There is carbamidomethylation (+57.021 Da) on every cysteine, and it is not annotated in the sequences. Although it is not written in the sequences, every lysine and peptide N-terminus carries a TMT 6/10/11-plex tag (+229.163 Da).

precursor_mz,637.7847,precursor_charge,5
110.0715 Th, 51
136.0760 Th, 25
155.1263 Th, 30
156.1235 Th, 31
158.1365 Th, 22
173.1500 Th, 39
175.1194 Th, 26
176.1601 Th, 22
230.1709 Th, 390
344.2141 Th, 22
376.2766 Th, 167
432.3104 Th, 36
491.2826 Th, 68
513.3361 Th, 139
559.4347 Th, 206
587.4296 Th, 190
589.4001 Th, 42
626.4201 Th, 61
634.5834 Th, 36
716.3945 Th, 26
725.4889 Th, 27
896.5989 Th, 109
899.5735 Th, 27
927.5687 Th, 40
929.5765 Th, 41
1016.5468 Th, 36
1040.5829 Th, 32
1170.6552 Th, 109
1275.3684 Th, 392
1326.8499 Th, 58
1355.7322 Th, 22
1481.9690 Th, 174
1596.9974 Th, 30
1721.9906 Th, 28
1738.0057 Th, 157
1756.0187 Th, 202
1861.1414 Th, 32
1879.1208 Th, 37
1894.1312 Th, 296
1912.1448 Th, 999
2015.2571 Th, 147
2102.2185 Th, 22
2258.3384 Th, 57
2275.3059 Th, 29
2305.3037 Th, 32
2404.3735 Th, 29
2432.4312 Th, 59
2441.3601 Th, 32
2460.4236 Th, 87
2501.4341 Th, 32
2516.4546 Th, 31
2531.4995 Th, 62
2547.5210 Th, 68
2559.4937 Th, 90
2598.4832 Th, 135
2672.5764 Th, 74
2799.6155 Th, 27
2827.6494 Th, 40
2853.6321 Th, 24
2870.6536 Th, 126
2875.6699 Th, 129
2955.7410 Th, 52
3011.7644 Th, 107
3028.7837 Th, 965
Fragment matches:
376.28,y1 +K
513.34,y2 +H
626.42,y3 +L
725.49,y4 +V
929.58,y6 +GF
2015.26,y11
2258.34,y14 +GAD
2501.43,y16 +NE
2598.48,y17 +P
587.43,b1 +K
927.57,b4 +PNE
1170.66,b7 +GAD
1355.73,b9 +GQ
2460.42,b14
2559.49,b15 +V
2672.58,b16 +L
559.43,a1
899.57,a4
2432.43,a14
2531.50,a15
110.07,imm. H
230.17,intact tag
First choice: KPNEGADGQWKKGFVLHK
Chance of being right: 99%
Chemical formula: C133[13C]20H243N32[15N]5O35 | Monoisotopic mass: 3183.8895 Da | Bonds covered: 10 of 17 | Taxon: Homo sapiens | Residues whose order the peaks leave open: N3-E4, G5-D7, G8-Q9, W10-K12, G13-F14

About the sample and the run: Sample source (organism): Homo sapiens. The enzyme used for digestion was trypsin. For these measurements the instrument was Q Exactive HF-X. The peak lists were processed by MaxQuant, which moves fragments of known charge to their 1+ m/z.